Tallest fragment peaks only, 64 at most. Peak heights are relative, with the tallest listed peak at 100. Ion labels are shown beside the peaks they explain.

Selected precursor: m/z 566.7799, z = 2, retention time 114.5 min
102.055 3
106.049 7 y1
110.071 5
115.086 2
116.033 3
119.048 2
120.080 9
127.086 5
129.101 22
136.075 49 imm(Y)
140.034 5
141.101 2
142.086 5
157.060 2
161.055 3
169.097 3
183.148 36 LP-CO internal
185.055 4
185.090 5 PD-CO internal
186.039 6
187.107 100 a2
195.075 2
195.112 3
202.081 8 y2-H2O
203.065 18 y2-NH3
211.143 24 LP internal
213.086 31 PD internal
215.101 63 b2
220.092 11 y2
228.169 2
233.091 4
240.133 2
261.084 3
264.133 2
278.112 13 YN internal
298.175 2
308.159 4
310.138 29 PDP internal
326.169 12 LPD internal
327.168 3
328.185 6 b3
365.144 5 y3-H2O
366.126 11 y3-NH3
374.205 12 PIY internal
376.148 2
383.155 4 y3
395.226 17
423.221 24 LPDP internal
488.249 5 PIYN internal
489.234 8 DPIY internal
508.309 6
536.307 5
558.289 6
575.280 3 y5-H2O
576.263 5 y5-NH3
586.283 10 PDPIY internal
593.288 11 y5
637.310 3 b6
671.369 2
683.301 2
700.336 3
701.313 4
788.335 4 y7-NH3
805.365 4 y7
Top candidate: DVLPDPIYNS, probability 0.99
Elemental formula: C51H77N11O18
Matched intensity: 77%
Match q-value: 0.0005
Measured neutral mass: 1131.545 Da
Order not fixed by the main ion series: D1-V2, P4-D5

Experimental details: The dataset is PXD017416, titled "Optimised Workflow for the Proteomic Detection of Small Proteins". The biological material was derived from Bacillus subtilis subsp. subtilis str. 168. Protease used: trypsin. Tandem mass spectra were obtained by HCD.